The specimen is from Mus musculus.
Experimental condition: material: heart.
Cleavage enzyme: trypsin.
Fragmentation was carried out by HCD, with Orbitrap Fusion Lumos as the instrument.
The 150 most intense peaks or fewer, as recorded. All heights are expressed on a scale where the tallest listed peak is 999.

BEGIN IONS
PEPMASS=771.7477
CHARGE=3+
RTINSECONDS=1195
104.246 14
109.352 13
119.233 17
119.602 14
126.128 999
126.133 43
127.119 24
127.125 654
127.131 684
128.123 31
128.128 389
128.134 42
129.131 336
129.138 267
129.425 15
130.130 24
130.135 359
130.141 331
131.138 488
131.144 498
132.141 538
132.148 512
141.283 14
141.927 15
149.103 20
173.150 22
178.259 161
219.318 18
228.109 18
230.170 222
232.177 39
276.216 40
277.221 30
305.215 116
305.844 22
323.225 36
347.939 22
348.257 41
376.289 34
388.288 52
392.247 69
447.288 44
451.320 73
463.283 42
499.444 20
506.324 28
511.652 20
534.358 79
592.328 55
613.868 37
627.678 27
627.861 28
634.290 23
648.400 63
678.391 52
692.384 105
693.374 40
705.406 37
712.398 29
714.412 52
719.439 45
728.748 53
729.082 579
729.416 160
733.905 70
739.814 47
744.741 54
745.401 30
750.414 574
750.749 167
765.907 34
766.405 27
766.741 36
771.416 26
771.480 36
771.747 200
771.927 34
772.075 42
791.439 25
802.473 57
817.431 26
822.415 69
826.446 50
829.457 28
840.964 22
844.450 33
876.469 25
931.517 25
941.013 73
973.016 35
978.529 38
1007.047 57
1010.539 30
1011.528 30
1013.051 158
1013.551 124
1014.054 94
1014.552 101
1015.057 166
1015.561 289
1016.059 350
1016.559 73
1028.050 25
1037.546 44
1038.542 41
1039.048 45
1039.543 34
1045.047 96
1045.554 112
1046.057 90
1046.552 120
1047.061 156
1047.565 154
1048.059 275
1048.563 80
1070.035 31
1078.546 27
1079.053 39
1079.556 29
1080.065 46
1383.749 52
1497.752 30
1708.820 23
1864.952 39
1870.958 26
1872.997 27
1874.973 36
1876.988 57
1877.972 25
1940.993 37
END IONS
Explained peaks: 126.128 [tag reporter], 126.133 [tag reporter], 127.119 [tag reporter], 127.125 [tag reporter], 127.131 [tag reporter], 128.123 [tag reporter], 128.128 [tag reporter], 128.134 [tag reporter], 129.131 [tag reporter], 129.138 [tag reporter], 130.130 [tag reporter], 130.135 [tag reporter], 130.141 [tag reporter], 131.138 [tag reporter], 131.144 [tag reporter], 132.141 [tag reporter], 132.148 [tag reporter], 305.215 [whole tag], 392.247 [b1], 451.320 [y1], 463.283 [b2], 534.358 [y2-CH4SO], 592.328 [b3], 627.861 [b6++], 648.400 [y3-CH4SO], 692.384 [b7++], 693.374 [b4], 712.398 [y3], 719.439 [y4-CH4SO], 750.414 [p-CH4SO+++], 750.749 [p-CH4SO+++ isotope], 765.907 [b8++], 766.405 [b8++ isotope], 771.747 [p+++], 772.075 [p+++ isotope], 822.415 [b5], 1383.749 [b7]
ID: [+304.2071]-SAETEK[+304.2071]EM[+15.9949]ANM[+15.9949]K[+304.2071]
Confidence: 90%
Modified residues: a TMTpro tag on the N-terminus, a TMTpro tag on K6, oxidation on M8, oxidation on M11 and a TMTpro tag on K12
Calculated mass: 2312.2174 Da
Precursor mass error: +1.7 ppm
Observed mass: 2312.221 Da
Stretches of unproven order: N10-M11